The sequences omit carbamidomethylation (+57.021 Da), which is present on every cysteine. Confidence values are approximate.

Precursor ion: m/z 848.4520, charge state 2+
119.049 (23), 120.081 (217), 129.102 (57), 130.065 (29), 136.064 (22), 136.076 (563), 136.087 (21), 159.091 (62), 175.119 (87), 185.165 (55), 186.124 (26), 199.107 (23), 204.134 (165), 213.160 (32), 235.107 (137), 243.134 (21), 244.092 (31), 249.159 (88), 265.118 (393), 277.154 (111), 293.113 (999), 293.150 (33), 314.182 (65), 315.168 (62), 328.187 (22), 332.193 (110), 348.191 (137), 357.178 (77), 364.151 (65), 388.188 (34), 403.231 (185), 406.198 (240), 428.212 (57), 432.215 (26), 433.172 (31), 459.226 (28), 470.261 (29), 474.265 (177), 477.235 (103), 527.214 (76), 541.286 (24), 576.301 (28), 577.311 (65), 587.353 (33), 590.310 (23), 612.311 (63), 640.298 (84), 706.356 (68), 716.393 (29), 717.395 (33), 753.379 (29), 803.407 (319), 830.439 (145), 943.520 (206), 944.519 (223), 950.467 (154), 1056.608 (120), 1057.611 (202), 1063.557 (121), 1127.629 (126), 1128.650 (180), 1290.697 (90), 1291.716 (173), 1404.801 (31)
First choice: YEIYAIINELAAQGK
Match confidence: almost certain
Modified residues: none
Monoisotopic mass: 1694.8879 Da
Error: +0.9 ppm
Backbone bonds with an ion: 12 of 14
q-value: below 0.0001
Precursor neutral mass: 1694.889 Da
Residues whose order the peaks leave open: Y1-E2, G14-K15
Fragment assignments:
119.049 23 unassigned
120.081 217 unassigned
129.102 57 y(1)-H2O
130.065 29 unassigned
136.064 22 unassigned
136.076 563 immonium Y
136.087 21 unassigned
159.091 62 unassigned
175.119 87 unassigned
185.165 55 unassigned
186.124 26 y(2)-H2O
199.107 23 unassigned
204.134 165 y(2)
213.160 32 unassigned
235.107 137 int. YA
243.134 21 int. EI
244.092 31 int. NE
249.159 88 int. IY-CO
265.118 393 a(2)
277.154 111 int. IY
293.113 999 b(2)
293.150 33 unassigned
314.182 65 y(3)-H2O
315.168 62 y(3)-NH3
328.187 22 unassigned
332.193 110 y(3)
348.191 137 int. IYA
357.178 77 int. INE
364.151 65 unassigned
388.188 34 b(3)-H2O
403.231 185 y(4)
406.198 240 b(3)
428.212 57 int. NELA
432.215 26 unassigned
433.172 31 unassigned
459.226 28 unassigned
470.261 29 int. IINE
474.265 177 y(5)
477.235 103 int. EIYA
527.214 76 unassigned
541.286 24 unassigned
576.301 28 unassigned
577.311 65 unassigned
587.353 33 y(6)
590.310 23 unassigned
612.311 63 unassigned
640.298 84 b(5)
706.356 68 unassigned
716.393 29 y(7)
717.395 33 unassigned
753.379 29 b(6)
803.407 319 unassigned
830.439 145 y(8)
943.520 206 y(9)
944.519 223 y(9) isotope
950.467 154 unassigned
1056.608 120 y(10)
1057.611 202 unassigned
1063.557 121 unassigned
1127.629 126 y(11)
1128.650 180 unassigned
1290.697 90 y(12)
1291.716 173 unassigned
1404.801 31 unassigned

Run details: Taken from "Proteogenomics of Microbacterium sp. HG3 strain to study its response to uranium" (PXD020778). The specimen is from Microbacterium sp. Sample details: strain: HG3. Digest: trypsin. Data acquired on Q Exactive HF.